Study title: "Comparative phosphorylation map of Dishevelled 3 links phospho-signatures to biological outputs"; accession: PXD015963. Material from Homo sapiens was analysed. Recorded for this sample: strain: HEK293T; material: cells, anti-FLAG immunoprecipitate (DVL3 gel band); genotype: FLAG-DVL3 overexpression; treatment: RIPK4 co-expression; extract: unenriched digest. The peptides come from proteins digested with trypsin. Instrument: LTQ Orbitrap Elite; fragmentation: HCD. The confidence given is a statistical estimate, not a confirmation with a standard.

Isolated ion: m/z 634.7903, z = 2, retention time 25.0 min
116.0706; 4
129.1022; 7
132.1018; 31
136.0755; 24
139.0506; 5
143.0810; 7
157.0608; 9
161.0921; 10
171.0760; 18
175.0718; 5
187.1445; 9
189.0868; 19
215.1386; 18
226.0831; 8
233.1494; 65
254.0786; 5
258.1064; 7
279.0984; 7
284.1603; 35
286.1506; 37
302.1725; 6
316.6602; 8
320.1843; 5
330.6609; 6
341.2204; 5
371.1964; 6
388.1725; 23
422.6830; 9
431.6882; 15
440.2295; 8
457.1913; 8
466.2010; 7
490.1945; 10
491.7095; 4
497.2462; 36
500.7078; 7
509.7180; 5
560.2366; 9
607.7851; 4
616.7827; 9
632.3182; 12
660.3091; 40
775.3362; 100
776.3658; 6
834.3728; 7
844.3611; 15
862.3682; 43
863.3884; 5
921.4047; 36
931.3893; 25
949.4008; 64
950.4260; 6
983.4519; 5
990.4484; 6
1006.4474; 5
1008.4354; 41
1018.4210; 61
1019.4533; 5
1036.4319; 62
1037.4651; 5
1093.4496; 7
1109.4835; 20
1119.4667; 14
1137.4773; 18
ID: REPGGYDSSSTL (very strong, 99%)
PTMs: none
Elemental formula: C52H81N15O22
Mass error: -1.6 ppm
Matched intensity: 83%
Backbone bonds with an ion: 9 of 11
Protein: Segment polarity protein dishevelled homolog DVL-3 (DVL3, Q92997)
Protein positions: 168-179
Termini: one end was not made by the enzyme
Order not shown by the fragments: R1-E2, P3-G4
Peak assignments:
- 775.3362: b7
- 233.1494: y2
- 949.4008: b9
- 1036.4319: b10
- 1018.4210: b10-H2O
- 862.3682: b8
- 1008.4354: a10
- 660.3091: b6
- 286.1506: b2
- 921.4047: a9
- 497.2462: b5
- 132.1018: y1
- 931.3893: b9-H2O
- 136.0755: Y immonium
- 388.1725: b7 2+
- 1109.4835: a11
- 189.0868: ST internal
- 215.1386: y2-H2O
- 171.0760: ST-H2O internal
- 1137.4773: b11
- 844.3611: b8-H2O
- 431.6882: b8 2+
- 1119.4667: b11-H2O
- 632.3182: a6
- 161.0921: ST-CO internal
- 490.1945: PGGYD internal
- 422.6830: b8-H2O 2+
- 157.0608: SS-H2O internal
- 560.2366: b11-H2O 2+
- 440.2295: b4
- 279.0984: YD internal
- 466.2010: b9-H2O 2+
- 834.3728: a8
- 330.6609: b6 2+
- 302.1725: y3-H2O
- 175.0718: SS internal
- 320.1843: y3
- 509.7180: b10-H2O 2+